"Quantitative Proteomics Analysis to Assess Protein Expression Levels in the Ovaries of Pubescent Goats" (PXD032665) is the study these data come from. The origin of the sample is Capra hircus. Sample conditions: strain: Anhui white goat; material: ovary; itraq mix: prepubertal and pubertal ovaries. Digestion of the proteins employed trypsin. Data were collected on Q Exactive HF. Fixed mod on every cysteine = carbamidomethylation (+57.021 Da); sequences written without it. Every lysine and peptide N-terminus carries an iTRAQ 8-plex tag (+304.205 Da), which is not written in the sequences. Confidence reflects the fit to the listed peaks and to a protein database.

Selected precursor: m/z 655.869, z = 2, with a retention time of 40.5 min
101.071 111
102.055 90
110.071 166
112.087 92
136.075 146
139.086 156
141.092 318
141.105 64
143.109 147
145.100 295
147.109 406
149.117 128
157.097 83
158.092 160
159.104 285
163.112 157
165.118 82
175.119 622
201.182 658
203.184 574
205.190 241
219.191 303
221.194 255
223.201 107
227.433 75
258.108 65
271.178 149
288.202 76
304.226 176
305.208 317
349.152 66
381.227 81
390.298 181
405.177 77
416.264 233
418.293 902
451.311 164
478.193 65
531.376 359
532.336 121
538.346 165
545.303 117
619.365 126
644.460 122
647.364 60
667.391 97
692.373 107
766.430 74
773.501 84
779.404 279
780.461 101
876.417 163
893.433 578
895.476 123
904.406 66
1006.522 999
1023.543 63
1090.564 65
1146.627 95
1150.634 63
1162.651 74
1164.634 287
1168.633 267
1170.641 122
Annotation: imm Q at 101.071, imm E at 102.055, imm R-NH3 at 112.087, y1-NH3+ at 158.092, y1+ at 175.119, y2-NH3+ at 271.178, y2+ at 288.202, int NSF at 349.152, a1+ at 390.298, int FEQ at 405.177, y3+ at 416.264, b1+ at 418.293, int NSFE at 478.193, b2+ at 532.336, y4+ at 545.303, b3+ at 619.365, prec-NH3++ at 647.364, y5+ at 692.373, b4+ at 766.430, y6+ at 779.404, y7-NH3+ at 876.417, y7+ at 893.433, b5+ at 895.476, b6-NH3+ at 1006.522, b6+ at 1023.543
Peptide: INSFEQIR, 99%
Formula: C51[13C]7H95N16[15N]O17
Explained intensity: 43%
Bonds covered: 7 of 7
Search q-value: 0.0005
Observed mass: 1309.723 Da
Stretches of unproven order: none